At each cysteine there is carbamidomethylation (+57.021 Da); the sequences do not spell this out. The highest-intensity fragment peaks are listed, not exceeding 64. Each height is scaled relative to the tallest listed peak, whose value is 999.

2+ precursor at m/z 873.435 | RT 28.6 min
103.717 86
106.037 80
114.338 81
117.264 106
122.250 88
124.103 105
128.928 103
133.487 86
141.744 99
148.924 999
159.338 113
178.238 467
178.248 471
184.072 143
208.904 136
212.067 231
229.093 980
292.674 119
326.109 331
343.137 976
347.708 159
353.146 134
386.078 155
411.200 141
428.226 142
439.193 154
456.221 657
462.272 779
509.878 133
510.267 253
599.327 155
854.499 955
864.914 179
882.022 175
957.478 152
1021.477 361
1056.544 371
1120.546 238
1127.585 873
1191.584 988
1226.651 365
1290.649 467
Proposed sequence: NNNLVAVM(+15.99)SSTHPFAK
Probability: 0.99
Elemental formula: C75H120N22O24S; Neutral mass: 1744.855 Da; Termini: one end was not made by the enzyme
Labelled peaks:
103.717 86 unknown
106.037 80 unknown
114.338 81 unknown
117.264 106 unknown
122.250 88 unknown
124.103 105 unknown
128.928 103 unknown
133.487 86 unknown
141.744 99 unknown
148.924 999 unknown
159.338 113 unknown
178.238 467 unknown
178.248 471 unknown
184.072 143 unknown
208.904 136 unknown
212.067 231 b2-NH3
229.093 980 b2
292.674 119 unknown
326.109 331 b3-NH3
343.137 976 b3
347.708 159 unknown
353.146 134 unknown
386.078 155 unknown
411.200 141 unknown
428.226 142 a4
439.193 154 b4-NH3
456.221 657 b4
462.272 779 y4
509.878 133 unknown
510.267 253 unknown
599.327 155 y5
854.499 955 unknown
864.914 179 unknown
882.022 175 unknown
957.478 152 y9-CH4SO
1021.477 361 y9
1056.544 371 y10-CH4SO
1120.546 238 y10
1127.585 873 y11-CH4SO
1191.584 988 y11
1226.651 365 y12-CH4SO
1290.649 467 y12

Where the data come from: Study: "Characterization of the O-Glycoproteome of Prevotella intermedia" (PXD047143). organism=Prevotella intermedia ATCC 25611 = DSM 20706. Sample conditions: strain: ATCC 25611. Digest: trypsin. Run on Orbitrap Fusion Lumos, fragmented with HCD.